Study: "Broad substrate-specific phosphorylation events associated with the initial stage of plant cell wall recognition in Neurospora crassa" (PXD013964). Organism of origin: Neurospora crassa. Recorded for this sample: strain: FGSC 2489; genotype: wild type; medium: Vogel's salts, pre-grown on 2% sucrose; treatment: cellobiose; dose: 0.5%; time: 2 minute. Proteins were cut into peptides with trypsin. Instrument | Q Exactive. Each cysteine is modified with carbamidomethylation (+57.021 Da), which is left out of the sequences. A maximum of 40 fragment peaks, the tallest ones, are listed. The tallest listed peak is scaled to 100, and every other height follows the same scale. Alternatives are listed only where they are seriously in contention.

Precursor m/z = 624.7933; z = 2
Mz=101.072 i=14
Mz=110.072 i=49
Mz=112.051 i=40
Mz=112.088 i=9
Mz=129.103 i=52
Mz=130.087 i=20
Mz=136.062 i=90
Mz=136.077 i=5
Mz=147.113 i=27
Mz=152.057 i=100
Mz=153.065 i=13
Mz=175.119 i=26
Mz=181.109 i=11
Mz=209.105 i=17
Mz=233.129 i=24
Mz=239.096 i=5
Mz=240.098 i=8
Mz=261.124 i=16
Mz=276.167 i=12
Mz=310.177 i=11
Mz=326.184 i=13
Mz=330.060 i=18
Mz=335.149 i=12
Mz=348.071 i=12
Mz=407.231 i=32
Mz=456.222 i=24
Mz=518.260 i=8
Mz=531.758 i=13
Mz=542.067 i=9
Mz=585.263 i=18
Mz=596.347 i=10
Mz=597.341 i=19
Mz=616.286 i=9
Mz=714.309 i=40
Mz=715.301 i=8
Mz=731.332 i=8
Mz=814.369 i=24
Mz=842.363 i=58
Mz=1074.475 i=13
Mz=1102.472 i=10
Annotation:
- 147.11: y1 +K
- 310.18: y2 +Y
- 407.23: y3 +P
- 456.22: b4
- 585.26: b5 +E
- 714.31: b6 +E
- 842.36: b7 +Q
- 1102.47: b9 +PY
- 129.10: y1-18
- 130.09: y1-17
- 518.26: y4-17
- 1074.48: y9-18
- 814.37: a7
- 616.29: p-17^2+
- 101.07: immonium Q
- 112.09: immonium R-17
- 136.08: immonium Y
Best match: RSPDEEQPYK [0.99]
Modifications: none | Molecular formula: C53H81N15O20 | Calculated mass: 1247.5782 Da | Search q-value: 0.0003 | Source protein: Chaperone dnaJ (NCU00465, U9WH18) | Precursor neutral mass: 1247.572 Da | Order taken from the database: R1-D4